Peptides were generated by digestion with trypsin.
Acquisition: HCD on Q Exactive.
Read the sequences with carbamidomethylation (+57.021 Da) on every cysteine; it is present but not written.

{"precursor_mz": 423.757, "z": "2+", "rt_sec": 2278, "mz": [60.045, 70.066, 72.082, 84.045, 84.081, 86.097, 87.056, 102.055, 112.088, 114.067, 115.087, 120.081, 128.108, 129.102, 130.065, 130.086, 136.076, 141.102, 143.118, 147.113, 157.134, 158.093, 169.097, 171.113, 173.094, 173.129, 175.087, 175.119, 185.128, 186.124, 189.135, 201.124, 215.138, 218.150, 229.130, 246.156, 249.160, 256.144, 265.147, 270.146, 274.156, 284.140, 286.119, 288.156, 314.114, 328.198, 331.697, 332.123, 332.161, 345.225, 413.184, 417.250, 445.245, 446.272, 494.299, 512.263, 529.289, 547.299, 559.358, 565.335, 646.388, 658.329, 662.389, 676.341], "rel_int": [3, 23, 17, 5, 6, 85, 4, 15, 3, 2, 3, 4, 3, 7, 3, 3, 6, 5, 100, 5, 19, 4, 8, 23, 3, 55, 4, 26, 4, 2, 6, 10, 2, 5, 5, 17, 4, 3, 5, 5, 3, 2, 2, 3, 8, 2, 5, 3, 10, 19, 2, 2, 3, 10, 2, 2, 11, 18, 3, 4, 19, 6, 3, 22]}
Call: ALPAYIAK
Confidence in the match: 0.95
Modified residues: none
Elemental formula: C41H67N9O10
Share of listed intensity explained: 29%
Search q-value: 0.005
Precursor neutral mass: 845.499 Da
Annotated peaks:
m/z 70.07: P immonium
m/z 84.08: K-NH3 immonium
m/z 86.10: L/I immonium
m/z 129.10: y1-H2O
m/z 130.09: y1-NH3
m/z 136.08: Y immonium
m/z 147.11: y1
m/z 157.13: a2
m/z 185.13: b2
m/z 201.12: y2-NH3
m/z 218.15: y2
m/z 331.70: y6^2+
m/z 332.16: int PAY
m/z 445.25: int LPAY
m/z 494.30: y4
m/z 565.34: y5
m/z 662.39: y6